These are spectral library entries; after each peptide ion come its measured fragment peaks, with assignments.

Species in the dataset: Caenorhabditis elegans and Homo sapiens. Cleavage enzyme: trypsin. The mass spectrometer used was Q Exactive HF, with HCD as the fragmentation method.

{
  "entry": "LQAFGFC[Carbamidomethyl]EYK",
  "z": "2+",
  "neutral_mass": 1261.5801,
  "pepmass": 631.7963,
  "peaks": [[1181.644,4],[1132.471,4,"y9-NH3"],[1033.422,3],[1022.453,10],[1021.435,15,"y8"],[1020.578,9],[950.593,4],[950.403,9,"y7"],[949.574,15],[907.486,13],[829.497,7],[806.440,7],[803.329,11,"y6"],[746.325,4,"y5"],[735.403,7],[723.442,4],[722.448,14],[604.365,6],[599.249,9,"y4"],[559.379,9],[517.333,3],[506.255,3],[504.283,5],[459.258,3],[453.143,3,"C[Carbamidomethyl]EY internal"],[446.296,10],[439.218,3,"y3"],[430.302,3],[422.202,3],[421.207,4,"y3-H2O"],[395.204,3],[391.199,14],[387.166,4],[356.193,10],[339.166,4],[333.212,6],[331.232,7],[321.155,3],[317.218,3],[313.185,7,"b3"],[310.176,9,"y2"],[303.656,18],[297.132,10],[290.080,6],[288.203,6],[286.139,11],[279.124,6],[277.154,4],[249.160,6],[243.133,4],[243.108,42],[242.150,36,"b2"],[235.119,5],[229.117,3],[228.134,10],[226.081,21],[225.123,17,"b2-NH3"],[218.150,7],[215.138,13],[215.117,3],[213.159,3],[209.055,8],[208.096,5],[204.134,11],[201.123,7],[200.139,33],[197.128,3],[187.106,3],[185.165,4],[183.113,6],[175.119,8],[173.128,3],[171.112,7],[169.097,3],[165.076,6],[157.134,5],[155.081,5],[151.075,4],[147.112,27,"y1"],[147.065,8],[143.117,15],[141.102,3],[136.075,41,"immonium Y"],[133.065,100],[133.042,5,"immonium C(cam)"],[132.076,33],[131.118,33],[130.086,15,"y1-NH3"],[129.102,38,"y1-H2O"],[129.055,9],[127.086,3],[120.080,25,"immonium F"],[115.050,6],[111.044,3],[110.071,13],[104.052,4],[102.055,4,"immonium E"],[101.071,5,"immonium Q"],[98.023,4],[88.039,7]]
}
ID confidence: 99%